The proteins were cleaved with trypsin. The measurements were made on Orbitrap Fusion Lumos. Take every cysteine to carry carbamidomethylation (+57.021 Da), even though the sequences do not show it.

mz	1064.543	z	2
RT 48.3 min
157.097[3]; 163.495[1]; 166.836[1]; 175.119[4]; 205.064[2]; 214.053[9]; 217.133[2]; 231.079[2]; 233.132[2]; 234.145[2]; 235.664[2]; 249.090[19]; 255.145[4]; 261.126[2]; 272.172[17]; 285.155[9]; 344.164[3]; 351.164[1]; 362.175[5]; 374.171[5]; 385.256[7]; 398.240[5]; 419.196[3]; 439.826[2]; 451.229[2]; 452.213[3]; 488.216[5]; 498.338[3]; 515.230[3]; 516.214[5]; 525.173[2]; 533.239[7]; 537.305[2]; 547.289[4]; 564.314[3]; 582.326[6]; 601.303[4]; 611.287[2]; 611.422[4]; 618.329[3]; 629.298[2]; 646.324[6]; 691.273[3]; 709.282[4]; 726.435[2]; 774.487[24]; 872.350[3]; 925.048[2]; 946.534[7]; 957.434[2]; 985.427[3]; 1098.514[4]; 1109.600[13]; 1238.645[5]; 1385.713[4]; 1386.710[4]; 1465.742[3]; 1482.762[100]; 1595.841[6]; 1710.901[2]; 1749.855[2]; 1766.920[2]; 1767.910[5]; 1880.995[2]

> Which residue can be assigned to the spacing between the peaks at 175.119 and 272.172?
The two peaks differ by 97.053; this matches proline (P), residue mass 97.053.

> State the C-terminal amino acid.
Arginine, symbol R.

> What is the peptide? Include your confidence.
TM(+15.99)LGNIPFEYGDYLIIPR
Match confidence: very strong, 99%

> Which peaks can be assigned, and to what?
* 175.119 = y1
* 231.079 = b2-H2O
* 233.132 = internal M(+15.99)L-CO
* 249.090 = b2
* 255.145 = y2-NH3
* 261.126 = internal M(+15.99)L
* 272.172 = y2
* 285.155 = internal LGN
* 344.164 = b3-H2O
* 362.175 = b3
* 374.171 = internal PFE
* 385.256 = y3
* 398.240 = internal LGNI
* 419.196 = b4
* 498.338 = y4
* 515.230 = b5-H2O
* 516.214 = b5-NH3
* 533.239 = b5
* 582.326 = b6-CH4SO
* 611.422 = y5
* 618.329 = a6
* 629.298 = b6-NH3
* 646.324 = b6
* 709.282 = internal PFEYGD
* 774.487 = y6
* 946.534 = y8
* 1109.600 = y9
* 1238.645 = y10
* 1385.713 = y11
* 1386.710 = y11 isotope
* 1465.742 = y12-NH3
* 1482.762 = y12
* 1595.841 = y13
* 1766.920 = y15

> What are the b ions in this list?
b2, b3, b4, b5 and b6.